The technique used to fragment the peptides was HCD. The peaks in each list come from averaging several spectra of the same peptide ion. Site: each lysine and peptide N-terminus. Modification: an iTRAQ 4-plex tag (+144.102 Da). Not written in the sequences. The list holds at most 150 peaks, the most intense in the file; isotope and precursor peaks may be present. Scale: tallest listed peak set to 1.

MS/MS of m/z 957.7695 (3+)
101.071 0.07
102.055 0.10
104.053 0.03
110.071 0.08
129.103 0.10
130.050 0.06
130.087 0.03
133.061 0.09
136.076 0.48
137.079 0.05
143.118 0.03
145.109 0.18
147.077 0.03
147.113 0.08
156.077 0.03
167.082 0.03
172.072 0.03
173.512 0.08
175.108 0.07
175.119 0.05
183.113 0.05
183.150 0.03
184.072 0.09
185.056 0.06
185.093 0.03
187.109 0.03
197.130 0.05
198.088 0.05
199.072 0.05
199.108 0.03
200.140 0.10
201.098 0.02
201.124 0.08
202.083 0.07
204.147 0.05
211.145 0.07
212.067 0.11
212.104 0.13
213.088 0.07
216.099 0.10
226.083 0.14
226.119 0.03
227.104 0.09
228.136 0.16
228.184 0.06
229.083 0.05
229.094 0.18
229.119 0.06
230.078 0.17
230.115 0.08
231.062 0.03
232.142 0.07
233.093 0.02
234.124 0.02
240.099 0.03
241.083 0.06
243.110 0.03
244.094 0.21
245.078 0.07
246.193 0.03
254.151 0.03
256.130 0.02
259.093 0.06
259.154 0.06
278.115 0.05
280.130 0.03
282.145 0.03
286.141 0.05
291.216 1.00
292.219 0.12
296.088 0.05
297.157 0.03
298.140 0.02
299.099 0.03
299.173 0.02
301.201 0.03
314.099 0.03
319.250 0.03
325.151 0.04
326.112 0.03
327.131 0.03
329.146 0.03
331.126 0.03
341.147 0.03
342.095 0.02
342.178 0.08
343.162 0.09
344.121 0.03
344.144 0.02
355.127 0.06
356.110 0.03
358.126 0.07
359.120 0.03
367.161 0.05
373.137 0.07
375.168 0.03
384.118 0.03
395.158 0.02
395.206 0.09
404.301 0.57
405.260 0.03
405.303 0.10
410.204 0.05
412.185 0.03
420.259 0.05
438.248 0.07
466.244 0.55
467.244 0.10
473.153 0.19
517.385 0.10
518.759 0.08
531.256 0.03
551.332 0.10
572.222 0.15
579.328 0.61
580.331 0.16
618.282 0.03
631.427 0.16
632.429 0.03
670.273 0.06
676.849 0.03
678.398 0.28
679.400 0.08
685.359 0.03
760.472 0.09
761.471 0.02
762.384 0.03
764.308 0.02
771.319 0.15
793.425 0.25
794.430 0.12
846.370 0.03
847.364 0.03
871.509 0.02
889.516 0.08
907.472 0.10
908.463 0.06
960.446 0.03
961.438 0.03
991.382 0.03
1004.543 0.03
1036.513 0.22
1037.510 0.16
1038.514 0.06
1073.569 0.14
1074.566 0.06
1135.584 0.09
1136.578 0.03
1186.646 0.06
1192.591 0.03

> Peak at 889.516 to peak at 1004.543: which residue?
A residue mass of 115.027, that of aspartate (D), matches the observed gap of 115.027.

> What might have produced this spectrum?
SYALVDNEVGNS[+79.9663]NIS[+79.9663]DEENIIK
Posterior probability: 99%
Other possibilities: none

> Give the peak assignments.
291.216 y1, 404.301 y2, 517.385 y3, 631.427 y4, 760.472 y5, 889.516 y6, 1004.543 y7, 232.142 b1, 395.206 b2, 466.244 b3, 579.328 b4, 678.398 b5, 793.425 b6, 907.472 b7, 1036.513 b8, 1135.584 b9, 871.509 y6-H2O, 1073.569 y8-H3PO4, 1186.646 y9-H3PO4, 204.147 a1, 438.248 a3, 551.332 a4, 172.072 GN internal, 200.140 NI-CO internal, 201.124 EV-CO internal, 202.083 DN-CO internal, 216.099 NE-CO internal, 226.083 NE-H2O internal, 228.136 NI internal, 229.119 EV internal, 230.078 DN internal, 241.083 EE-H2O internal, 244.094 NE internal, 245.078 DE internal, 259.093 EE internal, 286.141 EVG internal, 325.151 NEV-H2O internal, 329.146 VDN internal, 343.162 NEV internal, 355.127 EEN-H2O internal, 359.120 DNE internal, 373.137 EEN internal, 102.055 Imm-E, 136.076 Imm-Y, 145.109 tag ion, 137.079 Imm-Y isotope, 292.219 y1 isotope, 405.303 y2 isotope, 467.244 b3 isotope, 580.331 b4 isotope, 632.429 y4 isotope, 679.400 b5 isotope, 761.471 y5 isotope, 794.430 b6 isotope, 908.463 b7 isotope, 1037.510 b8 isotope, 1038.514 b8 2nd isotope, 1074.566 y8-H3PO4 isotope, 1136.578 b9 isotope

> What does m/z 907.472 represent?
m/z 907.472 is assigned as b7, that is, the first 7 residues (SYALVDN), charge 1+.